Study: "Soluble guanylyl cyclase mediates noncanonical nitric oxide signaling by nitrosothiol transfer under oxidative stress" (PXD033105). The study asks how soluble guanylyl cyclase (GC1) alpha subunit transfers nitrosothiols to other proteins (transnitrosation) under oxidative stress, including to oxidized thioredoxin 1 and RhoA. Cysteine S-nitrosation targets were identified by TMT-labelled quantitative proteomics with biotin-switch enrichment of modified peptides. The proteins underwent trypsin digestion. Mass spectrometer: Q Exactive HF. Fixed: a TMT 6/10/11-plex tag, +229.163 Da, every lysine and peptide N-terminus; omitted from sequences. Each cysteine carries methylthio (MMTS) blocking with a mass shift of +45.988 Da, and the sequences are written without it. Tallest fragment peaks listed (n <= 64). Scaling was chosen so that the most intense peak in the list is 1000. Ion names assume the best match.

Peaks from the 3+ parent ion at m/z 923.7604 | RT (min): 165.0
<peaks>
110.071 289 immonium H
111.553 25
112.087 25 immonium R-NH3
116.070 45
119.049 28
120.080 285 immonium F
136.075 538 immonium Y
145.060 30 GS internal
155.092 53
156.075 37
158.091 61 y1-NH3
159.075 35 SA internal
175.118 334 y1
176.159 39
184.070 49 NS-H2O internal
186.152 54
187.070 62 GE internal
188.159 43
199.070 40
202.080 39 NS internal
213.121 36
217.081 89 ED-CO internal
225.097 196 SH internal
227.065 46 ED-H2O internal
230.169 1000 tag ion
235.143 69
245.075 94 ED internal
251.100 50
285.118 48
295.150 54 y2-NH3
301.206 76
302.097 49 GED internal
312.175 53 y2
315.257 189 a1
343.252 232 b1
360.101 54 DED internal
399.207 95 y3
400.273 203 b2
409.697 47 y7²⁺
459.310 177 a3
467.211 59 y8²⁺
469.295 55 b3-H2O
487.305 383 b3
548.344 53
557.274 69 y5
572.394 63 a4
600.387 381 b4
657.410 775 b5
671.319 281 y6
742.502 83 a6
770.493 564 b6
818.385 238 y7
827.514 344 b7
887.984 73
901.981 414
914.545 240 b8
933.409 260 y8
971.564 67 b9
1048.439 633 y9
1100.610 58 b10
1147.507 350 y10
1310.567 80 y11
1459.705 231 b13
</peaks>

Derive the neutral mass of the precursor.
In daltons, 2768.259, from (m/z − 1.00728) × 3.

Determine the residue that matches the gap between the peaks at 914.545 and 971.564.
For a gap of 57.019, the match is glycine (G), with residue mass 57.021.

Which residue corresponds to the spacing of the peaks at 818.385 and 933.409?
They sit 115.024 apart, and that matches aspartate (D) (residue mass 115.027).

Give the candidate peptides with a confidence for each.
IGSLGLGSGEDEDYVDDFNSASHR, probability 0.99

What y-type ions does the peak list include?
y1, y2, y3, y5, y6, y7, y8, y9, y10 and y11.